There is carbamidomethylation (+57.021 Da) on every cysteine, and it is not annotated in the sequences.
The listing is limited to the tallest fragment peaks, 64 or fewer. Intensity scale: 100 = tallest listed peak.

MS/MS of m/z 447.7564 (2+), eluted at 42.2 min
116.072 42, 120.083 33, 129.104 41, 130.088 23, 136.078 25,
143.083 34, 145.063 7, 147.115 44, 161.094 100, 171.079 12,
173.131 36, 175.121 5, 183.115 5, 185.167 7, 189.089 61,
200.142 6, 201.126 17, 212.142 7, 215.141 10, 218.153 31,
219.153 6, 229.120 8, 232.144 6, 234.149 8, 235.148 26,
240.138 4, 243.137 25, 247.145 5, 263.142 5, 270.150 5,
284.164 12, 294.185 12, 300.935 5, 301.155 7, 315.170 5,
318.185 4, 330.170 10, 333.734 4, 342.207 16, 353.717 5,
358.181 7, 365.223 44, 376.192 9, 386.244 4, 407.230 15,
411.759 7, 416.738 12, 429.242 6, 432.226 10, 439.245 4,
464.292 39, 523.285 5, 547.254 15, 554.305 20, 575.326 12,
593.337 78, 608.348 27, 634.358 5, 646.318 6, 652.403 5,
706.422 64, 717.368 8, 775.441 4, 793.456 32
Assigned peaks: {"y1": 147.115, "y2": 218.153, "y3": 365.223, "y4": 464.292, "y5": 593.337, "y6": 706.422, "y6++": 353.717, "y7": 793.456, "b2": 189.089, "y1-H2O": 129.104, "y1-NH3": 130.088, "y2-H2O": 200.142, "y2-NH3": 201.126, "y5-H2O": 575.326, "y7-H2O": 775.441, "b2-H2O": 171.079, "b3-H2O": 284.164, "a2": 161.094, "precursor-NH3++": 439.245, "IE-CO internal": 215.141, "VF-CO internal": 219.153, "EV internal": 229.120, "IE internal": 243.137, "VF internal": 247.145, "VFA internal": 318.185, "SIE internal": 330.170, "IEV internal": 342.207, "EVF-H2O internal": 358.181, "EVF internal": 376.192, "SIEV internal": 429.242, "immonium F": 120.083}
Peptide matches:
1. TSIEVFAK (confident)
Calculated monoisotopic mass: 893.4858 Da
Precursor error: +13.9 ppm
Intensity explained: 66%
Taxon: Carnobacterium maltaromaticum
Order not shown by the fragments: none

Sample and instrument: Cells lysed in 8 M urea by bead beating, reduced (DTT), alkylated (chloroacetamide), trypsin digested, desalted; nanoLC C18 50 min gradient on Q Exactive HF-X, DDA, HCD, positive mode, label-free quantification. Peptides were produced with trypsin as the protease. The mass spectrometer used was Q Exactive HF-X, with HCD as the fragmentation method.